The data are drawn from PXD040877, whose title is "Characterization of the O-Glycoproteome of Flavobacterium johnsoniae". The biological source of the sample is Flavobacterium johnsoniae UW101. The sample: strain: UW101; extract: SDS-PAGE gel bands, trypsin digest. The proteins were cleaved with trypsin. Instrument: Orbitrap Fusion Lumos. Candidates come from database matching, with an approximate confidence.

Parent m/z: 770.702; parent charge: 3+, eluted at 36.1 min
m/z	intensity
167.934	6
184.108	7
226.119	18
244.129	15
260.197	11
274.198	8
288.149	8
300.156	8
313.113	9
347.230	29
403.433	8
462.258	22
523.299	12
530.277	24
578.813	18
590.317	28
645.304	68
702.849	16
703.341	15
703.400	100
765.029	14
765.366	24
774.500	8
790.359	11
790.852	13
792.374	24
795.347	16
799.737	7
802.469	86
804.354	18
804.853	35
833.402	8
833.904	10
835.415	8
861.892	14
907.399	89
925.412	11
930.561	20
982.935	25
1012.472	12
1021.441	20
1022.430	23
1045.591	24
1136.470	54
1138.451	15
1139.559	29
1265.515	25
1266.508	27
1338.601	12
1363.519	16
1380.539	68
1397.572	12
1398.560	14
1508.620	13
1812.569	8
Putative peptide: MRLEDFDNDEDKVIQDSLK (confidence 99%)
Molecular formula: C97H156N26O37S
Monoisotopic mass: 2309.0845 Da
Backbone bonds with an ion: 15 of 18
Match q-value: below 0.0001
Protein match: Cytokinin riboside 5'-monophosphate phosphoribohydrolase (Fjoh_4510, A5FBB5)
Position in protein: 1-19
Protein's organism: Flavobacterium johnsoniae
Order not fixed by the main ion series: M1-R2, L3-E4, L18-K19
Fragment assignments: 244.129 (int. DK); 260.197 (y2+); 288.149 (b2+); 347.230 (y3+); 462.258 (y4+); 523.299 (y9++); 530.277 (b4+); 578.813 (y10-H2O++); 590.317 (y5+); 645.304 (b5+); 703.400 (y6+); 765.029 (precursor-NH3+++); 765.366 (precursor-NH3+++ iso1); 792.374 (b6+); 795.347 (b13-H2O++); 802.469 (y7+); 804.354 (b13++); 833.402 (y14++); 833.904 (y14++ iso1); 907.399 (b7+); 930.561 (y8+); 1021.441 (b8+); 1045.591 (y9+); 1136.470 (b9+); 1265.515 (b10+); 1266.508 (b10+ iso1); 1363.519 (b11-NH3+); 1380.539 (b11+)